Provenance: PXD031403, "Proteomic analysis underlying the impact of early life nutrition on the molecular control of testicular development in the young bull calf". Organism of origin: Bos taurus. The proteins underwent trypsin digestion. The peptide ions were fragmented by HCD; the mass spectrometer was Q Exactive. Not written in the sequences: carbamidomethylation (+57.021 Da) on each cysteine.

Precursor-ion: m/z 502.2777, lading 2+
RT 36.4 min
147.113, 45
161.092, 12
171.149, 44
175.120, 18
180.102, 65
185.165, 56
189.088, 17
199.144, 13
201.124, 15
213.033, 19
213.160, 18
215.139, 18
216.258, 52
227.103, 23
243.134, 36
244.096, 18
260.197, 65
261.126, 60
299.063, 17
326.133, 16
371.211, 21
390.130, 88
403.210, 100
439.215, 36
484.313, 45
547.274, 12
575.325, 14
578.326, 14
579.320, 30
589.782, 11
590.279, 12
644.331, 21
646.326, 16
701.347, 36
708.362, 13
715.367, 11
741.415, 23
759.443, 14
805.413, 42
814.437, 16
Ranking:
1. VVPEITAM[Oxidation]K | confident
Modifications: oxidation on M8 | Bonds covered: 4 of 8 | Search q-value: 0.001 | Order not fixed by the main ion series: I5-M8
Labelled peaks: 147.113 = y1, 171.149 = a2, 199.144 = b2, 371.211 = y7-CH4SO++, 403.210 = y7++, 579.320 = y5, 708.362 = y6, 741.415 = y7-CH4SO, 805.413 = y7